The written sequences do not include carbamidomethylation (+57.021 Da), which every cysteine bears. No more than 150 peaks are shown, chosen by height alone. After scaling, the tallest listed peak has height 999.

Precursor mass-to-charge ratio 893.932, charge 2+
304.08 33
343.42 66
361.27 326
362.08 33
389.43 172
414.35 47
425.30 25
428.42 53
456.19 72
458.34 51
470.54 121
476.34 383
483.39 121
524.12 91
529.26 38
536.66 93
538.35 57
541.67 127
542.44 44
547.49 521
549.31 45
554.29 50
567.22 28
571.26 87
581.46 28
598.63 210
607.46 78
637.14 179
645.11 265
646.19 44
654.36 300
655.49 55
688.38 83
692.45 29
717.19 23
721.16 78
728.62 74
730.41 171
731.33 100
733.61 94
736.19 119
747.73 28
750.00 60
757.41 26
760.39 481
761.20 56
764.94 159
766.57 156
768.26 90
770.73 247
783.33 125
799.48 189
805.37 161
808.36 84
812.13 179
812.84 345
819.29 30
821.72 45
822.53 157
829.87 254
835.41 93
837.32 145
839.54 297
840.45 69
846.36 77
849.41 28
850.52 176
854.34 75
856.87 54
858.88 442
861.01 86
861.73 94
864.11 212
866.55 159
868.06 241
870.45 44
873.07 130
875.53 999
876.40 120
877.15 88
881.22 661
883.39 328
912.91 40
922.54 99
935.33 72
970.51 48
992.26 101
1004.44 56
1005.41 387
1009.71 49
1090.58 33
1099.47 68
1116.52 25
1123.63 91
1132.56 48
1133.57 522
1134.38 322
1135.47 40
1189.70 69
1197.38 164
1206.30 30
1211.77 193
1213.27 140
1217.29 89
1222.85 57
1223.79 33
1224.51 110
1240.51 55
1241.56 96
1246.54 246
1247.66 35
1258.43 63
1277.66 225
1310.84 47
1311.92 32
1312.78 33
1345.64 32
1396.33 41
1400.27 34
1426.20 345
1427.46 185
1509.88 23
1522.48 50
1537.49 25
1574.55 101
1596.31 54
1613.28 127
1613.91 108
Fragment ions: y2 at 304.08; y3 at 361.27; y4 at 476.34; y5 at 547.49; y7 at 760.39; y8 at 875.53; y9 at 1004.44; y10 at 1133.57; y11 at 1246.54; y12 at 1345.64; y13^2 at 730.41; y14 at 1574.55; b6 at 654.36; b7 at 783.33; y4-H2O at 458.34; y5-H2O at 529.26; y10-NH3 at 1116.52; b4-NH3 at 425.30; b7-NH3 at 766.57; b9-H2O at 1009.71; b10-H2O at 1123.63; a4 at 414.35; y3 13C at 362.08; b6 13C at 655.49; y7 13C at 761.20; y8 13C at 876.40; y10 13C at 1134.38; y11 13C at 1247.66
Suggested sequence: LVDNVLQ(+0.98)EDNVADGER 98%
Mods: deamidation on Q7
Matched intensity: 32%
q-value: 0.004
Species: Serendipita vermifera
Neutral mass: 1785.849 Da
Order taken from the database: L1-V2, N10-V11, E15-R16

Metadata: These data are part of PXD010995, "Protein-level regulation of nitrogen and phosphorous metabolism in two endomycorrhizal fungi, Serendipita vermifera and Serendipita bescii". Sample species: Serendipita vermifera MAFF 305830. Sample details: method: 2D LC-MS/MS, LTQ Orbitrap. For digestion, trypsin was used. MS2 resolution: low (0.5 m/z tolerance).